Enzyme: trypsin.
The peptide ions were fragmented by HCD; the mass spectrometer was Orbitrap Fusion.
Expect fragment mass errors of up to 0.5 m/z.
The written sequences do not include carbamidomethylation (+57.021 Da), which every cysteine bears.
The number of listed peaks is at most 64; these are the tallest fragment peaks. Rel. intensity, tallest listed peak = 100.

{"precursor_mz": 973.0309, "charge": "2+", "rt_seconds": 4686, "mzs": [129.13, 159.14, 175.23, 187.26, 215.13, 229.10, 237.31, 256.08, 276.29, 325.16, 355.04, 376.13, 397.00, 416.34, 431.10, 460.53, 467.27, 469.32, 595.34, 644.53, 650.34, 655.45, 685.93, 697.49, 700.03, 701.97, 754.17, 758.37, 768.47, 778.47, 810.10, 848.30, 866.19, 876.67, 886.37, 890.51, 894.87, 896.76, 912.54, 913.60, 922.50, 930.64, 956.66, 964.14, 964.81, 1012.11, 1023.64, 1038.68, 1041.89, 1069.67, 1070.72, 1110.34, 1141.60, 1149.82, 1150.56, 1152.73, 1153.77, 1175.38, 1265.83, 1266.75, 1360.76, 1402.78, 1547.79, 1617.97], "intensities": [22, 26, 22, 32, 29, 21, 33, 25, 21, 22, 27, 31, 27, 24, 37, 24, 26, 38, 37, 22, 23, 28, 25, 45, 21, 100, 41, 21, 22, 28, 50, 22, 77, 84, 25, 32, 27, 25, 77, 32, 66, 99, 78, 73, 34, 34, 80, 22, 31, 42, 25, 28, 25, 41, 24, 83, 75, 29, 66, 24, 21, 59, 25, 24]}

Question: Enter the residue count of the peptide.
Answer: It has 18 residues.

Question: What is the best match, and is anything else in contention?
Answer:
1. TLIAGSHLEFPALGYVTR (99%)

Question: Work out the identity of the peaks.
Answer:
- 701.97: y12(2+)
- 876.67: y8
- 1152.73: y10
- 1023.64: y9
- 866.19: y16(2+)
- 1153.77: y10 iso1
- 964.14: parent-H2O(2+)
- 1265.83: y11
- 922.50: b9
- 1402.78: y12
- 1069.67: b10
- 595.34: y5
- 187.26: a2
- 215.13: b2
- 1070.72: b10 iso1
- 886.37: b17(2+)
- 1266.75: y11 iso1
- 1617.97: y15
- 175.23: y1
- 276.29: y2

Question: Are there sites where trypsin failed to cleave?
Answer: None.

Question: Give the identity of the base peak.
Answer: m/z 701.97 corresponds to y12(2+), i.e. the last 12 residues (HLEFPALGYVTR), charge 2+.

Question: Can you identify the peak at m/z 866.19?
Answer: The ion y16(2+) gives the peak at m/z 866.19; it corresponds to the last 16 residues (IAGSHLEFPALGYVTR), charge 2+.